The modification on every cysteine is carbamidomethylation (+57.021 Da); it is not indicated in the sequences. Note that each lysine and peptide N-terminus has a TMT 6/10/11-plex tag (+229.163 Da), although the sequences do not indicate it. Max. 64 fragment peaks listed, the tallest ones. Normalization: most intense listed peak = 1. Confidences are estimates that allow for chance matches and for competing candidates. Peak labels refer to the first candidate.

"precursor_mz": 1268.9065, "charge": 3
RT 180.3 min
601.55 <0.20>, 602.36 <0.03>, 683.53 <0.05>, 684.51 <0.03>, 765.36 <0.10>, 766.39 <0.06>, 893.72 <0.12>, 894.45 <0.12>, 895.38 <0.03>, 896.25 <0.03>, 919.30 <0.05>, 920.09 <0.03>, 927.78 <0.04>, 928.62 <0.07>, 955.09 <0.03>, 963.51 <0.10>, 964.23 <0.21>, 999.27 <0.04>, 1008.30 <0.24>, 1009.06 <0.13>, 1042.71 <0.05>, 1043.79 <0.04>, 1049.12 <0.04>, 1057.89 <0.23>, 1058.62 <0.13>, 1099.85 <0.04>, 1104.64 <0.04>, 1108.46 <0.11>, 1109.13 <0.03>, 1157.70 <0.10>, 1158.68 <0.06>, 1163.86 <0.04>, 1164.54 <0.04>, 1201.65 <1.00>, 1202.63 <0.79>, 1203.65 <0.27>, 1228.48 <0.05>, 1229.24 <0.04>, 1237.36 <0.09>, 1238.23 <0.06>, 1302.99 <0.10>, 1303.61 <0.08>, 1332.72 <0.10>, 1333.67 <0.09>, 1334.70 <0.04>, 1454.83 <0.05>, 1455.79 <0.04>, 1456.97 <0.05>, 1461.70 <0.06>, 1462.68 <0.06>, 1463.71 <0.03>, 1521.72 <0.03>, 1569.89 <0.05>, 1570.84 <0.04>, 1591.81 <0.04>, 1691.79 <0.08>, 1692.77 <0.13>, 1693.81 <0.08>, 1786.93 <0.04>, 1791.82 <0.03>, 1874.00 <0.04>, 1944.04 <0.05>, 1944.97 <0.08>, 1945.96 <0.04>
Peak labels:
765.36: y(7)
894.45: y(8) +E
1104.64: y(10) +PL
1201.65: y(11) +P
601.55: y(11) 2+
1332.72: y(12) +M
1461.70: y(13) +E
1691.79: y(15) +TE
683.53: b(5)
1042.71: b(8) +DED
1157.70: b(9) +D
1454.83: b(12) +PT[Formyl]A
1569.89: b(13) +D
893.72: b(15) 2+ +DT
1944.04: b(17) +SA
1008.30: b(18) 2+ +A
1057.89: b(19) 2+ +V
1108.46: b(20) 2+ +T
1237.36: b(22) 2+ +EE
1302.99: b(23) 2+ +M
963.51: b(17)-H2O 2+
766.39: y(7) isotope
895.38: y(8) isotope
1043.79: b(8) isotope
1158.68: b(9) isotope
1202.63: y(11) isotope
1333.67: y(12) isotope
1455.79: b(12) isotope
1462.68: y(13) isotope
1570.84: b(13) isotope
Match: LGLGIDEDDPT[Formyl]ADDTSAAVTEEMPPLEGDDDTSR, very low, 30%; LGLGIDEDDPTADDT[Formyl]SAAVTEEMPPLEGDDDTSR, very low, 5%; other, medium, 65%
The peaks do not settle the modification site.
Neutral mass: 3803.698 Da

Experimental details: The sample was taken from Homo sapiens. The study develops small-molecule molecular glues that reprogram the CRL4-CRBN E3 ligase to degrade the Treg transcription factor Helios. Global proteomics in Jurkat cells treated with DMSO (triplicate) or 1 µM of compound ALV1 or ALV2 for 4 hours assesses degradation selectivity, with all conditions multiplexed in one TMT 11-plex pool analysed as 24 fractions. Recorded for this sample: run type: fraction series; strain: Jurkat; material: cells; health: T-cell acute lymphoblastic leukemia cell line; time: 4 hours; tmt channels: vehicle (DMSO) x3, ALV1 1 µM, ALV2 1 µM; fraction: 11. The peptides result from digestion with trypsin. Mass spectrometer Orbitrap Fusion Lumos, fragmentation CID. Expect fragment mass errors of up to 0.5 m/z.